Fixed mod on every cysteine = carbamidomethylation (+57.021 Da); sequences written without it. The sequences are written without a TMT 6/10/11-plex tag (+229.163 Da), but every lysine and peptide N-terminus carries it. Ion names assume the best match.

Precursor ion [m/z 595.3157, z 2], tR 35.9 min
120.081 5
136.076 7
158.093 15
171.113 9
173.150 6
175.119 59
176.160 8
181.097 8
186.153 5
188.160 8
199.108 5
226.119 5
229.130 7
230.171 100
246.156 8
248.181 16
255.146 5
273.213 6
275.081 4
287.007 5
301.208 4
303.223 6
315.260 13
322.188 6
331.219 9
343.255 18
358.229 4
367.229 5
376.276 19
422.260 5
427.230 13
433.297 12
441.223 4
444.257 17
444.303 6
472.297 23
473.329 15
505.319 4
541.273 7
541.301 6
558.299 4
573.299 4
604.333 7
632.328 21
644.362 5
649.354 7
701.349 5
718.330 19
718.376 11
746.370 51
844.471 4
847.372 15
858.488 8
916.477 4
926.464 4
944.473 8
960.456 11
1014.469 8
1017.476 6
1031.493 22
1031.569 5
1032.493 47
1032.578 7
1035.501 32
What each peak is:
whole tag	230.171
y(1)+	175.119
b(4)+	746.370
b(2)+	472.297
b(3)+	632.328
y(6)+	718.330
b(1)+	343.255
y(4)+	444.257
y(7)+	847.372
y(1)-NH3+	158.093
a(1)+	315.260
y(4)-NH3+	427.230
a(4)+	718.376
y(2)+	246.156
b(6)+	944.473
y(2)-NH3+	229.130
y(5)-NH3+	541.273
a(3)+	604.333
a(2)+	444.303
y(5)+	558.299
b(6)-H2O+	926.464
a(6)+	916.477
Proposed peptides:
1. LECNPTAR: firm
Matched intensity: 54% | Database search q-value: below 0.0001 | Neutral mass: 1188.617 Da | Residues the ladder does not order: P5-T6

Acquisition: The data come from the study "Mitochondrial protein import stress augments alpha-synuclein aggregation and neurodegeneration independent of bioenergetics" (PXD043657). Sample organism: Mus musculus. The sample: material: spinal cord, Triton X-100 insoluble fraction; extract: 0.5% Triton X-100 insoluble fraction. The digest was prepared with trypsin. The instrument in this experiment was Orbitrap Fusion Lumos.